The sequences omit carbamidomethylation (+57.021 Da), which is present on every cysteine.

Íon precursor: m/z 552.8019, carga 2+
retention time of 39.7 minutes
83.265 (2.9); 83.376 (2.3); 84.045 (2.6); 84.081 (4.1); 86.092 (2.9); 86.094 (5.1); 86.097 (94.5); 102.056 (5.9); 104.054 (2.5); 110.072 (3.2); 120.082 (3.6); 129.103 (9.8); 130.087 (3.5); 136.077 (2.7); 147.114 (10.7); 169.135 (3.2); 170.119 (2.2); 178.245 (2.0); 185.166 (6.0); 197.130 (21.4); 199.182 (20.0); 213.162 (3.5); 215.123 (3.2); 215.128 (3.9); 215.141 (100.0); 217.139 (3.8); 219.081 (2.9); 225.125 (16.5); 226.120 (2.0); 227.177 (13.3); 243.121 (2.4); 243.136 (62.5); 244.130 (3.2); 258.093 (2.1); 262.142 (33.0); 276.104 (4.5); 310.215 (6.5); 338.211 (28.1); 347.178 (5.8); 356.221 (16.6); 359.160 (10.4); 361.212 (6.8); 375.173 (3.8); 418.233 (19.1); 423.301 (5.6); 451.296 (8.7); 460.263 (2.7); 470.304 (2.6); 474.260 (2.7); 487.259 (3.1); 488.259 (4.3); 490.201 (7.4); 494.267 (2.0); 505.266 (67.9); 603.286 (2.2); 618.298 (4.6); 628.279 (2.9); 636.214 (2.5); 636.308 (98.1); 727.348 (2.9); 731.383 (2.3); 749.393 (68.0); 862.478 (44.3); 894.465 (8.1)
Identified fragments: 84.045 is imm(E-H2O), 84.081 is imm(K-NH3), 86.097 is imm(L/I), 102.056 is a1, 104.054 is imm(M), 129.103 is y1-H2O, 130.087 is y1-NH3, 147.114 is y1, 199.182 is int LL-CO, 215.141 is a2, 219.081 is int MS, 225.125 is b2-H2O, 227.177 is int LL, 243.136 is b2, 244.130 is y2-H2O, 258.093 is int MSG-H2O, 262.142 is y2, 276.104 is int MSG, 338.211 is b3-H2O, 356.221 is b3, 359.160 is int SGVD, 361.212 is y3, 375.173 is int MSGV, 418.233 is y4, 451.296 is b4-H2O, 487.259 is y5-H2O, 505.266 is y5, 618.298 is y6-H2O, 636.308 is y6, 731.383 is y7-H2O, 749.393 is y7, 862.478 is y8
Candidate sequences:
1. ELLLMSGVDK 99%
PTMs: none
Elemental formula: C48H85N11O16S
Calculated mass: 1103.5896 Da
Mass error: -0.4 ppm
Share of listed intensity explained: 85%
Bond coverage: 8 of 9
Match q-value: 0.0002
Stretches of unproven order: E1-L2

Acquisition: Organism: Prevotella intermedia ATCC 25611 = DSM 20706. Recorded for this sample: strain: ATCC 25611. Digest: trypsin. Fragmentation by HCD; spectra measured on Orbitrap Fusion Lumos.